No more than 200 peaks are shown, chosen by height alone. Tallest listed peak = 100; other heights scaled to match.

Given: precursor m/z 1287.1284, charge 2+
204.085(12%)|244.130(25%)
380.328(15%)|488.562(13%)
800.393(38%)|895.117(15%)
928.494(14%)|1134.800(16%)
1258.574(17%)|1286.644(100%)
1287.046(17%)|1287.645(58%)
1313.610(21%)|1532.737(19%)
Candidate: KLGYDTGPSDTQGVLGPSPPQSFPQ
Assignment confidence: 60%
Alternatives: anything else, 40%
Precursor neutral mass: 2572.242 Da
Peaks accounted for:
244.130 → y2
800.393 → y7
1532.737 → b15

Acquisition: The sample is from Homo sapiens. Conditions of this sample: material: retinal pigment epithelium, organelle-enriched fraction; clinical group: early AMD (Minnesota Grading System stage 2). The proteins had been digested by trypsin. Acquisition was done on Orbitrap Fusion Lumos.